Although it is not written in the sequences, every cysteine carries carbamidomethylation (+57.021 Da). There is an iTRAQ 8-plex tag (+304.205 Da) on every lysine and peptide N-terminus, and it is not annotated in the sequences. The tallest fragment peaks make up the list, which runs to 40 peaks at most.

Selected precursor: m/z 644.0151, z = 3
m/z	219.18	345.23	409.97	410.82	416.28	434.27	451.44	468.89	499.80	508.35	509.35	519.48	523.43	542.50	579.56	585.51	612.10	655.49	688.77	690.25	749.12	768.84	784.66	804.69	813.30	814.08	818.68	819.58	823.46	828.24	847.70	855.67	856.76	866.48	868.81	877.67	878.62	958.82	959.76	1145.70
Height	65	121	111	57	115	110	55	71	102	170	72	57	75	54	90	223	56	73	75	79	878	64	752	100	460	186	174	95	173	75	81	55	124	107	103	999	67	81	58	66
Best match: NTTSDLQKAGEGT, very high, 99%
PTMs: only the fixed ones
Chemical formula: C66[13C]14H136N22[15N]2O30
Theoretical neutral mass: 1929.0265 Da
Intensity explained: 60%
Bond coverage: 9 of 12
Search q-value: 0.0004
From protein: Hepatoma-derived growth factor-related protein 3 (Hdgfl3, Q923W4)
Observed mass: 1929.023 Da
Order taken from the database: N1-T3, G12-T13
Ion assignments:
- 434.27: y(5)
- 866.48: y(6)
- 612.10: y(9)++
- 655.49: y(10)++
- 823.46: b(5)
- 468.89: b(6)++
- 749.12: b(8)++
- 784.66: b(9)++
- 813.30: b(10)++
- 877.67: b(11)++
- 345.23: y(4)-H2O
- 416.28: y(5)-H2O

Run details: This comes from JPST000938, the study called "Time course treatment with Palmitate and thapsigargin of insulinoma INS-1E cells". The sample under study is from Rattus rattus. Digestion was done with trypsin. Instrument = LTQ Orbitrap Velos; fragmentation = CID. Fragment tolerance: 0.5 m/z.